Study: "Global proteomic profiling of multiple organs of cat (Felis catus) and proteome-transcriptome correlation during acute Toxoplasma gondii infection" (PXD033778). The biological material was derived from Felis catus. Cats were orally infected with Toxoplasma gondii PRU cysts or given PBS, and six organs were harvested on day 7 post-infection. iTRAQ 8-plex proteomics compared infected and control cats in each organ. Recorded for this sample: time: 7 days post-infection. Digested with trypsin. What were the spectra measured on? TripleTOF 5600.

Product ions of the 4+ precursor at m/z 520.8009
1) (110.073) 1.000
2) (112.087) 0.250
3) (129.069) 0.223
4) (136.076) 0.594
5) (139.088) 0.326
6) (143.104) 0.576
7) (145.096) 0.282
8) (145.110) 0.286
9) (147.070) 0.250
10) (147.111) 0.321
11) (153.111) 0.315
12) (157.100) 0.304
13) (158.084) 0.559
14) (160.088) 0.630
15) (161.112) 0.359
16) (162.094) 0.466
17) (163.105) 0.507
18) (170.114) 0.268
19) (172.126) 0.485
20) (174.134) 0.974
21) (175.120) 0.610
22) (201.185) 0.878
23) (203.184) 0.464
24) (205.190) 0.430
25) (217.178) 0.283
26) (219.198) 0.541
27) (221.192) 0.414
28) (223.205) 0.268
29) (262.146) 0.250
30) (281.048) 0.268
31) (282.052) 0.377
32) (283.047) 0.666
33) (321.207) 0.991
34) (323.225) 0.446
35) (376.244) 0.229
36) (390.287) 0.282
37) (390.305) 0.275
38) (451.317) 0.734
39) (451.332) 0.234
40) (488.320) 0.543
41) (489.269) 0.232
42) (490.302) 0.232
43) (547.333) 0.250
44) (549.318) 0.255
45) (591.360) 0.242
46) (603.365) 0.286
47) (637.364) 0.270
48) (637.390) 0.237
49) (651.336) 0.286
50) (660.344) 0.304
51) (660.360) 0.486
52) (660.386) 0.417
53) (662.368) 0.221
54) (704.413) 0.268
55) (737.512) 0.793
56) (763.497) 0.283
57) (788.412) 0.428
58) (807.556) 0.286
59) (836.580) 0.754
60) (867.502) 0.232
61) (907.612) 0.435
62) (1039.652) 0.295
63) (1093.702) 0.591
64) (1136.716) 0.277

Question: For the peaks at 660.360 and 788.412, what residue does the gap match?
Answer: The gap equals 128.052 and corresponds to glutamine (Q), which has a residue mass of 128.059.

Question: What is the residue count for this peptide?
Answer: 14 residues.

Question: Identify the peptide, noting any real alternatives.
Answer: {"(itraq8)-K(itraq8)VAEGAQQGDLLSR": 0.99}

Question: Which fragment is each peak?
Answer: 112.087 Imm-R-NH3; 175.120 y1+; 488.320 y4+; 660.360 y6+; 737.512 b1+; 788.412 y7+; 836.580 b2+; 907.612 b3+; 1093.702 b5+

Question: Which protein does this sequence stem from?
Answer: N-acetyl-D-glucosamine kinase (NAGK, A0ABI7XNZ7), residues 242 to 255.

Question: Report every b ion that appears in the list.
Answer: b1, b2, b3 and b5.